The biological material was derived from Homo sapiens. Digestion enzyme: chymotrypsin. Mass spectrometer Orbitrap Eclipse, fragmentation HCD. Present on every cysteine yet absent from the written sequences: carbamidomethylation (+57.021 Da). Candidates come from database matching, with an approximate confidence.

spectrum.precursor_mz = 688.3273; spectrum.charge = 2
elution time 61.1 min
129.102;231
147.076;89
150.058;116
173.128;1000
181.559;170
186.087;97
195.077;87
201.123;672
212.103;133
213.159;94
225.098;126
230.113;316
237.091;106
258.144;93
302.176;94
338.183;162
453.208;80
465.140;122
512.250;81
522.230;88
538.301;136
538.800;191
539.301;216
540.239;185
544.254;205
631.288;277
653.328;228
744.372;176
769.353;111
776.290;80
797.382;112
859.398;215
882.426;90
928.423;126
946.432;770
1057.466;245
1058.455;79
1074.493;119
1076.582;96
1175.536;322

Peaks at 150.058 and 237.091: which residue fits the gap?
A residue mass of 87.032, that of serine (S), matches the observed gap of 87.033.

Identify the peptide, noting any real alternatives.
* SLTQSDISHIGSM 0.99

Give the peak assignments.
y1 +M: 150.06
y2 +S: 237.09
y5 +HIG: 544.25
y6 +S: 631.29
y7 +I: 744.37
y8 +D: 859.40
y9 +S: 946.43
y10 +Q: 1074.49
y11 +T: 1175.54
b2 +SL: 201.12
y9-H2O: 928.42
y10-NH3: 1057.47
a2: 173.13
int(TQ-H2O): 212.10
int(SH): 225.10
int(TQ): 230.11
int(IGS): 258.14
int(ISH): 338.18
int(DISH): 453.21